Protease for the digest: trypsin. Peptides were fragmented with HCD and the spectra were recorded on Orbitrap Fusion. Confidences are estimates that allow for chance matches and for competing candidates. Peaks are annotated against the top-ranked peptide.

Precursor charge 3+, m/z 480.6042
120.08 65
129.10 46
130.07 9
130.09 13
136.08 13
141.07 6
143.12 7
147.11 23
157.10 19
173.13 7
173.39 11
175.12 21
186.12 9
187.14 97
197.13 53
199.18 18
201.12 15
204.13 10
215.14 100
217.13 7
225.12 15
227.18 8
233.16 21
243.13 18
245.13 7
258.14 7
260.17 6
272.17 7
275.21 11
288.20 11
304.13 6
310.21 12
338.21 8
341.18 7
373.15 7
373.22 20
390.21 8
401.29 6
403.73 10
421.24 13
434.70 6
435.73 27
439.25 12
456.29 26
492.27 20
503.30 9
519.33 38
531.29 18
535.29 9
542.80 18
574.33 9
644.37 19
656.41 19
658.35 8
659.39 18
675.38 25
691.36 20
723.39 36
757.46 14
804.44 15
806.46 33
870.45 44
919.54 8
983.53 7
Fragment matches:
- F immonium, 120.08
- y1-H2O, 129.10
- y1-NH3, 130.09
- y1, 147.11
- a2, 215.14
- b2-H2O, 225.12
- b2, 243.13
- y4^2+, 260.17
- y2, 275.21
- b3-H2O, 338.21
- PFK internal, 373.22
- y7-CH4SO^2+, 403.73
- y7^2+, 435.73
- b4-H2O, 439.25
- y8^2+, 492.27
- y4, 519.33
- y9^2+, 542.80
- y6-CH4SO, 659.39
- y6, 723.39
- y7-CH4SO, 806.46
- y7, 870.45
- y8-CH4SO, 919.54
- y8, 983.53
Ranked matches:
- ELLTLFGM(ox)PFKK [0.99]
Mods: oxidation on M8
Chemical formula: C69H110N14O17S
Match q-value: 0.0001
Order taken from the database: E1-L2, G7-M8, P9-F10